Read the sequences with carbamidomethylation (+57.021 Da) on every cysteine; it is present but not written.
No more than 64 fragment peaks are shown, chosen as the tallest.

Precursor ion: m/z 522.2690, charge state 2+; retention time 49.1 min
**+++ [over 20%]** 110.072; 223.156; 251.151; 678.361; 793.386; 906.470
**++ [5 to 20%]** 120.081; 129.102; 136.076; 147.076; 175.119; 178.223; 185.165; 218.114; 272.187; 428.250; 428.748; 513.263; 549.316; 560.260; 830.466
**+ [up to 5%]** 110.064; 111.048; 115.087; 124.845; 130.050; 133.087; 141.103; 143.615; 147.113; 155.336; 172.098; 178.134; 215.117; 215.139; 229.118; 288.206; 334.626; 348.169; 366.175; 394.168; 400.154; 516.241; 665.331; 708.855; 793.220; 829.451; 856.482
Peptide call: HLDEGLFGR
Match probability: 99%
Chemical formula: C46H70N14O14; Intensity explained: 67%; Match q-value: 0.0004; Residues whose order the peaks leave open: G5-L6, F7-G8
Interpreted peaks:
110.072  imm. H
120.081  imm. F
175.119  y1
215.117  y2-NH3
223.156  a2
229.118  LD internal
251.151  b2
348.169  b3-H2O
366.175  b3
513.263  prec-H2O^2
549.316  y5
665.331  b6
678.361  y6
793.386  y7
906.470  y8

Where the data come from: Digestion: trypsin. Spectra from Orbitrap Fusion Lumos, fragmentation method HCD.